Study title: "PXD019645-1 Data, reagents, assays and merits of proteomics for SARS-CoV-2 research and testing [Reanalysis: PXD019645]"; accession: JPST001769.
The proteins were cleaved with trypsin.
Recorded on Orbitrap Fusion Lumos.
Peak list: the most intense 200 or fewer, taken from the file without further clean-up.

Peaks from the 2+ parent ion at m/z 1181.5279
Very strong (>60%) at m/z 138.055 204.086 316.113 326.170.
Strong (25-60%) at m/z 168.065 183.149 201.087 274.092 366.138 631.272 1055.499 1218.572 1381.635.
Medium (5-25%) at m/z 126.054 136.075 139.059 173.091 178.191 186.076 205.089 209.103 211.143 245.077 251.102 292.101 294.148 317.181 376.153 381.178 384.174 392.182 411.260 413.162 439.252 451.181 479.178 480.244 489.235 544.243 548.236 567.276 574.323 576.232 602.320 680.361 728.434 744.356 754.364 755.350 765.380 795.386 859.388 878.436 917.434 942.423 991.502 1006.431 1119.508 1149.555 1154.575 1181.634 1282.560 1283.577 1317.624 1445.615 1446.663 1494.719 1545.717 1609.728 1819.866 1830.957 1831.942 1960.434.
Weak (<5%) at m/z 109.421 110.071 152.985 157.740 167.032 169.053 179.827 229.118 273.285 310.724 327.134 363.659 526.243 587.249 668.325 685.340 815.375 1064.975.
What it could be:
- AEDYPIDLYYLM[Oxidation]DLSYSM[Oxidation]K - 0.99
Mods: oxidation on M12 and oxidation on M18
Chemical formula: C107H156N20O36S2
Theoretical neutral mass: 2361.0433 Da
Mass error: -0.8 ppm
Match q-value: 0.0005
Precursor neutral mass: 2361.041 Da
Stretches of unproven order: A1-E2, I6-L8, M18-K19
Ions assigned: 294.148 is y2; 381.178 is y3; 544.243 is y4; 631.272 is y5; 744.356 is y6; 859.388 is y7; 1006.431 is y8; 1119.508 is y9; 1282.560 is y10; 1445.615 is y11; 201.087 is b2; 316.113 is b3; 479.178 is b4; 576.232 is b5; 917.434 is b8; 317.181 is y3-CH4SO; 480.244 is y4-CH4SO; 526.243 is y4-H2O; 567.276 is y5-CH4SO; 680.361 is y6-CH4SO; 795.386 is y7-CH4SO; 942.423 is y8-CH4SO; 1218.572 is y10-CH4SO; 1381.635 is y11-CH4SO; 1494.719 is y12-CH4SO; 173.091 is a2; 451.181 is a4; 548.236 is a5; 326.170 is internal PID; 376.153 is internal LM[Oxidation]D; 392.182 is internal DLY; 439.252 is internal PIDL; 489.235 is internal DYPI; 587.249 is internal YYLM[Oxidation]; 602.320 is internal PIDLY; 765.380 is internal PIDLYY; 136.075 is Imm-Y